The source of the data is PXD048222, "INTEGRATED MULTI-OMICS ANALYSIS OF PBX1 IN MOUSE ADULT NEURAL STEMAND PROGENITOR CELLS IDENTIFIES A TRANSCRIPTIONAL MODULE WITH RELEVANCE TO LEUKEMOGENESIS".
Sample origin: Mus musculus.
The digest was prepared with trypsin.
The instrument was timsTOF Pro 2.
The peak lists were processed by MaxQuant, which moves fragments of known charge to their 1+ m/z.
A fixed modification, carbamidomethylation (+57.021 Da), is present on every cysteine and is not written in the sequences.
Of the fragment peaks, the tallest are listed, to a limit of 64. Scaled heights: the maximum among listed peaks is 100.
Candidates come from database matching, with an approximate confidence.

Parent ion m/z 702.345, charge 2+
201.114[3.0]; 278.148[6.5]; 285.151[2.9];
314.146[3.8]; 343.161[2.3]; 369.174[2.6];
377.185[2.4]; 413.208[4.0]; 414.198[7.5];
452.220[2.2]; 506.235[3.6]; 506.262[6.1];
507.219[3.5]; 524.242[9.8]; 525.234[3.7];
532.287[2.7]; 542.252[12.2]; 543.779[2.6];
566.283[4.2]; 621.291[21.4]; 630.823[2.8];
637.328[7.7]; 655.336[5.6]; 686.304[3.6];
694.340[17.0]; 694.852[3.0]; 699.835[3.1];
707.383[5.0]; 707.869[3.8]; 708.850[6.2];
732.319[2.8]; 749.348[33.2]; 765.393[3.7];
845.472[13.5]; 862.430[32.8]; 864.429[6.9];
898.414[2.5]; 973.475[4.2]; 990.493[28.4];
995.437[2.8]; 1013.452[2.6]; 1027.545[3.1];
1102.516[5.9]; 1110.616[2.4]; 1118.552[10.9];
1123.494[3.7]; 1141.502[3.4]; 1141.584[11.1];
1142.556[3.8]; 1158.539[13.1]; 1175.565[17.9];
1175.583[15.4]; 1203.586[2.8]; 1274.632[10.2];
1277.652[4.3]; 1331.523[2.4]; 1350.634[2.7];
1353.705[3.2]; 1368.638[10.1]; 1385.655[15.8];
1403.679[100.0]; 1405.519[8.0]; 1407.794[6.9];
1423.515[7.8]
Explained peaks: y2 (278.148) | y4 (506.262) | y5 (621.291) | y6 (749.348) | y7 (862.430) | y8 (990.493) | y9 (1118.552) | y10 (1175.565) | y11 (1274.632) | b4 (414.198) | b5 (542.252) | b6 (655.336) | b8 (898.414) | b9 (1013.452) | y6-NH3 (732.319) | y8-NH3 (973.475) | y10-NH3 (1158.539) | b5-H2O (524.242) | b5-NH3 (525.234) | b6-H2O (637.328) | b7-H2O (765.393) | b9-H2O (995.437) | precursor (1403.679) | int(GQQ) (314.146)
Ranking:
- EVGQQLQDDLMK 0.99
Mods: none | Formula: C58H98N16O22S | Calculated mass: 1402.6762 Da | Matched intensity: 62% | Bond coverage: 10 of 11 | Species: Mus musculus | Measured neutral mass: 1402.675 Da